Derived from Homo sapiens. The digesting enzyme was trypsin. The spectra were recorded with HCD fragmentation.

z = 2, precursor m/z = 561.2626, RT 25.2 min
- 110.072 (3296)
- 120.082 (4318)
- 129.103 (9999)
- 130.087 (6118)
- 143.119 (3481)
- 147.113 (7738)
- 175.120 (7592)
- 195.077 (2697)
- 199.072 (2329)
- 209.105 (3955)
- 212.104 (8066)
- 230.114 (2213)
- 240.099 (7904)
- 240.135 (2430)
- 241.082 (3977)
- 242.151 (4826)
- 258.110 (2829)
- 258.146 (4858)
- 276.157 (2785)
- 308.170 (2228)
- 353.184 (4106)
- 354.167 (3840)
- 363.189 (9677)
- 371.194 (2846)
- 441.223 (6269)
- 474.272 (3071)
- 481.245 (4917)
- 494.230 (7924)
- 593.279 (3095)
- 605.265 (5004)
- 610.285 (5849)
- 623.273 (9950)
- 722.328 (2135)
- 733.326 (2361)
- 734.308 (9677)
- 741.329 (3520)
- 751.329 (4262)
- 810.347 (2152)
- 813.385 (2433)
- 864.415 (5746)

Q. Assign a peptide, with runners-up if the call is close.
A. QELQEMSEK
ID confidence: secure, 99%

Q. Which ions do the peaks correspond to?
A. 129.103 (y1-H2O) | 623.273 (y5) | 363.189 (y3) | 734.308 (y6-NH3) | 494.230 (y4) | 240.099 (b2-H2O) | 147.113 (y1) | 130.087 (y1-NH3) | 610.285 (b5-H2O) | 864.415 (y7) | 605.265 (y5-H2O) | 481.245 (b4-H2O) | 258.146 (y2-H2O) | 242.151 (internal LQ) | 751.329 (y6) | 353.184 (b3-H2O) | 241.082 (b2-NH3) | 354.167 (b3-NH3) | 741.329 (b6-H2O) | 371.194 (b3) | 258.110 (b2) | 276.157 (y2) | 733.326 (y6-H2O) | 230.114 (a2)

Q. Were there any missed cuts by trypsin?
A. No.

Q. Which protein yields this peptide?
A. Chondroitin sulfate N-acetylgalactosaminyltransferase 2 (CSGALNACT2, Q8N6G5), residues 84 to 92.

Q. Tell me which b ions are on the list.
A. b2 and b3.

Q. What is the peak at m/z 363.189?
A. The signal at m/z 363.189 corresponds to y3, namely the last 3 residues (SEK), charge 1+.